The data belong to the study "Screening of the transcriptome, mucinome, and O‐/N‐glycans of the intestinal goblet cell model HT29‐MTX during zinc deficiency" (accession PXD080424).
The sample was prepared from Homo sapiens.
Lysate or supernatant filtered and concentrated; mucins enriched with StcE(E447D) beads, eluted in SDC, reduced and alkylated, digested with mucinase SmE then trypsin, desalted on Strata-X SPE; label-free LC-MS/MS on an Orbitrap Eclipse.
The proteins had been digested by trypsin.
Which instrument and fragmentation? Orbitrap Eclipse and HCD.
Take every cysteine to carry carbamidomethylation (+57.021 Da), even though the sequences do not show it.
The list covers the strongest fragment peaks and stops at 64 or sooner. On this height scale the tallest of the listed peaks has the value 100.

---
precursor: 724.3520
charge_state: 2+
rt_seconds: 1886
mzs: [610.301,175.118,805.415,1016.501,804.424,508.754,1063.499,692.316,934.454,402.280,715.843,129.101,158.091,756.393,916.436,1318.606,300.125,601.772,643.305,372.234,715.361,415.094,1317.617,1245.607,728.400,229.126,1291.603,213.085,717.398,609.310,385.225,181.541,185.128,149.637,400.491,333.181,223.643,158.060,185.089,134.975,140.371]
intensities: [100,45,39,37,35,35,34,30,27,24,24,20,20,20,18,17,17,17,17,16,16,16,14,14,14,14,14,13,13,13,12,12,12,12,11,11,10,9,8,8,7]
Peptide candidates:
1. IDREELCAQSAR - medium, 80%
2. IDREEICAQSAR - very low, 15%
Neutral mass: 1446.689 Da
Peaks accounted for (first sequence): y1-NH3 (158.091); y1 (175.118); y2-NH3 (229.126); b3 (385.225); b10++ (601.772); y10++ (610.301); b5 (643.305); y6 (692.316); p-H2O++ (715.361); p-NH3++ (715.843); a6 (728.400); b6 (756.393); y7 (805.415); b7 (916.436); y8 (934.454); y9 (1063.499); y11-NH3 (1317.617)